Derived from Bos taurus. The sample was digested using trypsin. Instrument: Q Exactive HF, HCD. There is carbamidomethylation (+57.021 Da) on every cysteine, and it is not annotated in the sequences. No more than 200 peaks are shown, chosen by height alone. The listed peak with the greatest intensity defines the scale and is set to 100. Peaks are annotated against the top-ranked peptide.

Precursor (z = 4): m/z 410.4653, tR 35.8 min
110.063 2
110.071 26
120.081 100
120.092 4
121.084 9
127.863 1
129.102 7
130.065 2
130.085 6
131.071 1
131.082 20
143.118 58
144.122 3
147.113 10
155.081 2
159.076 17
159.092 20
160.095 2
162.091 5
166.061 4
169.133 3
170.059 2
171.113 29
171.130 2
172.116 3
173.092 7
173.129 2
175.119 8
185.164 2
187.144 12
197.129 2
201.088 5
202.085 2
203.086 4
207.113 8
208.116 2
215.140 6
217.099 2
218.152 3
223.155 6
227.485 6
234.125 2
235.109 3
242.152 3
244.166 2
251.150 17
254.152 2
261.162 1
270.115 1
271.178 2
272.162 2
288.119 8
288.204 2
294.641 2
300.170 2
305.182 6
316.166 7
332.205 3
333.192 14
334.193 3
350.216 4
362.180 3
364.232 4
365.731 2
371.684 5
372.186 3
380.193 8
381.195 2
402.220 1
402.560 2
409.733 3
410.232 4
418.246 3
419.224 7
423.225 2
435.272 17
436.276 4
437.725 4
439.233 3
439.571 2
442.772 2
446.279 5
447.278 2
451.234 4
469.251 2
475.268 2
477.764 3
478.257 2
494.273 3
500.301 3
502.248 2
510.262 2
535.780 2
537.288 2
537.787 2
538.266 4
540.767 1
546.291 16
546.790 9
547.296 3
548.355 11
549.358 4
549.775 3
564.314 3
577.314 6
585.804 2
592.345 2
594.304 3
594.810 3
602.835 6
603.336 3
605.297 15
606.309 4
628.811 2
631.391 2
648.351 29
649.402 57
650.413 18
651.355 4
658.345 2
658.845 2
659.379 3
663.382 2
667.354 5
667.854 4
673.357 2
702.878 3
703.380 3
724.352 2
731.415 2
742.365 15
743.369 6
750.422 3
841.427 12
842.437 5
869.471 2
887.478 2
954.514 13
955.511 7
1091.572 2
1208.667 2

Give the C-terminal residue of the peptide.
K, lysine.

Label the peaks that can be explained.
mz,ion
147.11,y1+ +K
218.15,y2+ +A
305.18,y3+ +S
419.22,y4+ +N
605.30,y5+ +W
742.37,y6+ +H
371.68,y6++
841.43,y7+ +V
954.51,y8+ +L
477.76,y8++
1091.57,y9+ +H
546.29,y9++
602.84,y10++ +L
402.22,y10+++
667.35,y11++ +E
702.88,y12++ +A
235.11,b2+ +FS
129.10,y1-H2O+
130.09,y1-NH3+
294.64,y5-NH3++
724.35,y6-H2O+
469.25,y8-NH3++
537.29,y9-H2O++
658.35,y11-H2O++
658.85,y11-NH3++
217.10,b2-H2O+
207.11,a2+
288.12,internal SAE
362.18,internal ELH-H2O
364.23,internal LHL
380.19,internal ELH
110.07,imm. H
120.08,imm. F
159.09,imm. W
121.08,imm. F iso1
160.10,imm. W iso1
208.12,a2+ iso1
372.19,y6++ iso1
381.20,internal ELH iso1
537.79,y9-H2O++ iso1
546.79,y9++ iso1
547.30,y9++ iso2
603.34,y10++ iso1
667.85,y11++ iso1
703.38,y12++ iso1
743.37,y6+ iso1
842.44,y7+ iso1
955.51,y8+ iso1

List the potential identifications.
- FSAELHLVHWNSAK (very strong)
Another precursor seems to contribute: AVAMLWK, charge 2, m/z 409.73; its peaks: b2+ 171.11, b3+ 242.15, y2+ 333.19, y3+ 446.28, y4+ 577.31, y5+ 648.35